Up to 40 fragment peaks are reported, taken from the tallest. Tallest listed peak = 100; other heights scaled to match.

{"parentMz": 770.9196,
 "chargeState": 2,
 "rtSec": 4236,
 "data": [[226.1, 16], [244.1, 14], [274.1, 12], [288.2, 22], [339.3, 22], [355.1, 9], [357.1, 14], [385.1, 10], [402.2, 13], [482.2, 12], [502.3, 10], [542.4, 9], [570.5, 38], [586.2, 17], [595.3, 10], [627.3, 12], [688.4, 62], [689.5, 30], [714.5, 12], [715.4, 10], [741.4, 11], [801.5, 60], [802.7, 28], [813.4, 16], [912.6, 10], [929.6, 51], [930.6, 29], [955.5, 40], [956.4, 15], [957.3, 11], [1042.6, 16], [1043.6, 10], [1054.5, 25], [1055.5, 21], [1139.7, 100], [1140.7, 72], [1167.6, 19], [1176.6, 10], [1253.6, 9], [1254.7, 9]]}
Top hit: SAENPLQIGELLTR (99%)
Mods: none; Monoisotopic mass: 1539.8257 Da; Precursor error: -0.7 ppm; Backbone bonds with an ion: 7 of 13; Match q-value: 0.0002; Peptide ends: one end was not made by the enzyme
Peak labels:
mz,ion
502.3,y4
688.4,y6
801.5,y7
929.6,y8
1042.6,y9
1139.7,y10
570.5,y10(2+)
1253.6,y11
288.2,b3
402.2,b4
912.6,y8-NH3
385.1,b4-NH3
482.2,b5-NH3
595.3,b6-NH3
689.5,y6 M+1
802.7,y7 M+1
930.6,y8 M+1
1043.6,y9 M+1
1140.7,y10 M+1

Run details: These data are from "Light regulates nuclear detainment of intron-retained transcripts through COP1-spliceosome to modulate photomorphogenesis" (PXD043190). The sample comes from Arabidopsis thaliana. Sample conditions: genotype: DCS6 overexpression (YFP tag); treatment: immunoprecipitation bait DCS6 (YFP tag). Peptides were produced with trypsin as the protease. Measured on Orbitrap Fusion (HCD). The fragment scans are low resolution (about ±0.5 m/z).